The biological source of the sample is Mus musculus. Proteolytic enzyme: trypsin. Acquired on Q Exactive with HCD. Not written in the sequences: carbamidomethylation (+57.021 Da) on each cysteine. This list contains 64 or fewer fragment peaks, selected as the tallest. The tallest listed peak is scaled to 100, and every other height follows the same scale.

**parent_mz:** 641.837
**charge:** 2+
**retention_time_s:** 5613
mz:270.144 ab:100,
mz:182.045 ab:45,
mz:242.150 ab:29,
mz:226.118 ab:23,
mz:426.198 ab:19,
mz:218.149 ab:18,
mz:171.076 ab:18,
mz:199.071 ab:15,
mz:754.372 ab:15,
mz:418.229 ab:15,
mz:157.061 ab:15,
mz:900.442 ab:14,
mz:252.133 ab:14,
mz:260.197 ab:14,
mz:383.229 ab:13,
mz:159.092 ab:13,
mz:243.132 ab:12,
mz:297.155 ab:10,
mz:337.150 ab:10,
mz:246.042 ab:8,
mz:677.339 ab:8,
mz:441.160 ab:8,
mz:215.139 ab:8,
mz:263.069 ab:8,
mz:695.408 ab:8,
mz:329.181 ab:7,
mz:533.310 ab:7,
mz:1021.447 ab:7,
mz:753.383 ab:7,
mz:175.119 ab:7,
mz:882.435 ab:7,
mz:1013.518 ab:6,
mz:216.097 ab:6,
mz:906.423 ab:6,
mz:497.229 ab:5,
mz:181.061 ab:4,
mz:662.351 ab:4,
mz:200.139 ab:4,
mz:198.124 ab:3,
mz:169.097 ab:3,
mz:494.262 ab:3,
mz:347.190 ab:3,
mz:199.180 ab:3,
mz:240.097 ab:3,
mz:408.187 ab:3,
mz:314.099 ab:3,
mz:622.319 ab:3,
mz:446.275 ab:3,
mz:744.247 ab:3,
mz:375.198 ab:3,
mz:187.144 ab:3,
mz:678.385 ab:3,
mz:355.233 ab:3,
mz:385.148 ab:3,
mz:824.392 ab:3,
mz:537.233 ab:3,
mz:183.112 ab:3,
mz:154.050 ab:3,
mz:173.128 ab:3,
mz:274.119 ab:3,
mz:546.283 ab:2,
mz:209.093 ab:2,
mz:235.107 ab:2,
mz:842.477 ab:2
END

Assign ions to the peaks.
y2 at 218.149, y3 at 347.190, y4 at 418.229, y5 at 546.283, y8 at 900.442, y9 at 1013.518, b1 at 157.061, b2 at 270.144, b3 at 383.229, y2-H2O at 200.139, y3-H2O at 329.181, y7-H2O at 753.383, y7-NH3 at 754.372, y8-H2O at 882.435, b2-H2O at 252.133, b4-H2O at 494.262, b5-H2O at 622.319, a2 at 242.150, a3 at 355.233, internal-QP-CO at 198.124, internal-LE-CO at 215.139, internal-QP at 226.118, internal-LE at 243.132, internal-PQA at 297.155, internal-PQAE at 426.198

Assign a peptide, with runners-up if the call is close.
1. [Formyl]-QLLEQPQAEAK, 90%

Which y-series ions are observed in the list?
y2, y3, y4, y5, y8 and y9.